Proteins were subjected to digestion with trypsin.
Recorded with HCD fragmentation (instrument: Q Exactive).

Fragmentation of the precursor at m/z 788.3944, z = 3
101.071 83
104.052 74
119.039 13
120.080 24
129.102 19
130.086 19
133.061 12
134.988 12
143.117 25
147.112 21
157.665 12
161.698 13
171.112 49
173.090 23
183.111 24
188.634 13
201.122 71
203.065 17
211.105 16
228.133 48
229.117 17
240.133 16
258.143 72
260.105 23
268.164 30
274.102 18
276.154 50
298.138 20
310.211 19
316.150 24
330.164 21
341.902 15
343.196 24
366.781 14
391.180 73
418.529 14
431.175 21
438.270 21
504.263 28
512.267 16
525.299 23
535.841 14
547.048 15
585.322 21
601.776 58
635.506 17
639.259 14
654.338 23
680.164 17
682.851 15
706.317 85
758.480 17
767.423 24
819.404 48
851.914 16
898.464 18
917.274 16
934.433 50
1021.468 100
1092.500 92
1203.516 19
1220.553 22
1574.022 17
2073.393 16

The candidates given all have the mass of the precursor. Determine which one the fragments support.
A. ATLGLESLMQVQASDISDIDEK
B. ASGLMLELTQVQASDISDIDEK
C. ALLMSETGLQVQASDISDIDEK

A, peptide ATLGLESLMQVQASDISDIDEK.

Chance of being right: 99%
Labelled peaks: 101.071 = immonium Q, 104.052 = immonium M, 129.102 = y1-H2O, 130.086 = y1-NH3, 143.117 = internal LG-CO, 147.112 = y1, 171.112 = internal LG, 173.090 = b2, 183.111 = internal SL-H2O, 201.122 = internal SL, 203.065 = internal SD, 228.133 = internal QV, 229.117 = internal DI, 258.143 = y2-H2O, 260.105 = internal MQ, 268.164 = b3-H2O, 274.102 = internal ASD, 276.154 = y2, 298.138 = internal SDI-H2O, 316.150 = internal SDI, 330.164 = internal LES, 343.196 = b4, 391.180 = y3, 431.175 = internal DISD, 438.270 = b5-H2O, 504.263 = y4, 585.322 = b6, 601.776 = y11-H2O^2, 654.338 = b7-H2O, 706.317 = y6, 767.423 = b8-H2O, 819.404 = y7, 898.464 = b9-H2O, 934.433 = y8, 1021.468 = y9, 1092.500 = y10, 1220.553 = y11